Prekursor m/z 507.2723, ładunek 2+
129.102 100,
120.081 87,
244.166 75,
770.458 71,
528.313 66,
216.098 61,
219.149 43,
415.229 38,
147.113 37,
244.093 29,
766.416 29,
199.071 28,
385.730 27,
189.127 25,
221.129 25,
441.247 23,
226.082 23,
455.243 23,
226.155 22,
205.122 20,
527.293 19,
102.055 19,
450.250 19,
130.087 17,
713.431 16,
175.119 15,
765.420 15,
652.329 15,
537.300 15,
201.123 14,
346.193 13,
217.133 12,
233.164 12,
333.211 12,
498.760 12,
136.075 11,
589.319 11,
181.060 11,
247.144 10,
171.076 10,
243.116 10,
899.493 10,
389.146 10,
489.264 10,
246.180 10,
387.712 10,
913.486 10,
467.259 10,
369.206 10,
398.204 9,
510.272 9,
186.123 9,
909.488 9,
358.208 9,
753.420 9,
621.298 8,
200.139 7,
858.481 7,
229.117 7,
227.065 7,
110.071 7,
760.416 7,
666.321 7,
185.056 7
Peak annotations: 102.055 (imm(E)) | 129.102 (y1-H2O) | 130.087 (y1-NH3) | 147.113 (y1) | 186.123 (int. GK) | 216.098 (a2) | 226.082 (b2-H2O) | 226.155 (y2-H2O) | 227.065 (b2-NH3) | 244.093 (b2) | 244.166 (y2) | 358.208 (y3) | 385.730 (y8++) | 398.204 (y4-NH3) | 415.229 (y4) | 441.247 (y9-H2O++) | 450.250 (y9++) | 498.760 (precursor-NH3++) | 528.313 (y5) | 713.431 (y7) | 753.420 (y8-NH3) | 770.458 (y8) | 899.493 (y9)
Putative IDs:
- NEGGKLGNPK | 0.99
Elemental formula: C42H72N14O15
Calculated mass: 1012.5302 Da
Precursor error: -0.1 ppm
Bond coverage: 8 of 9

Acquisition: Recorded for this sample: run type: standard. Frag. method: HCD. Material: synthetic peptides.